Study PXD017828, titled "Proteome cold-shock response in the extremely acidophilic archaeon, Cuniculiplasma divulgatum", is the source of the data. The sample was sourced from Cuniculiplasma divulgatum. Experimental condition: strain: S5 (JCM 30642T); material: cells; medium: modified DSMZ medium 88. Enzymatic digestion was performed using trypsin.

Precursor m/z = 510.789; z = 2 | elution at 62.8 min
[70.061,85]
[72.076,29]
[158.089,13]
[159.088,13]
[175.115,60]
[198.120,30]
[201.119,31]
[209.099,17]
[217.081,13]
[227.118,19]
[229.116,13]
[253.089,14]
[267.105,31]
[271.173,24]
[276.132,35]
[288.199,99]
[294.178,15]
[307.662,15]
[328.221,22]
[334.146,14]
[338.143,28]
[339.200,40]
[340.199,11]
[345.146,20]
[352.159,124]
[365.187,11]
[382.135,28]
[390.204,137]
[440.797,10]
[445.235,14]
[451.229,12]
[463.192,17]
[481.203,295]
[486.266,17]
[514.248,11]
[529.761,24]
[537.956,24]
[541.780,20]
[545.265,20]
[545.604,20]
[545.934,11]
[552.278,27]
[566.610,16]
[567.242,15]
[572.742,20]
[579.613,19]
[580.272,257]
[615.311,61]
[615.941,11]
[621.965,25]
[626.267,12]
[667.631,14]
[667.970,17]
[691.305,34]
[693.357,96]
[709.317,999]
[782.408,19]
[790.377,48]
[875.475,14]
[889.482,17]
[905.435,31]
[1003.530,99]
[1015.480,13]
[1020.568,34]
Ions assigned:
328.221 y3 +PVI
338.143 b3 +AHE
451.229 b4 +L
580.272 b5 +E
693.357 b6 +I
889.482 b8 +PV
445.235 b8(2+)
552.278 a5
1020.568 p
Hits: {"AHELEIPVI": 0.55, "something else": 0.45}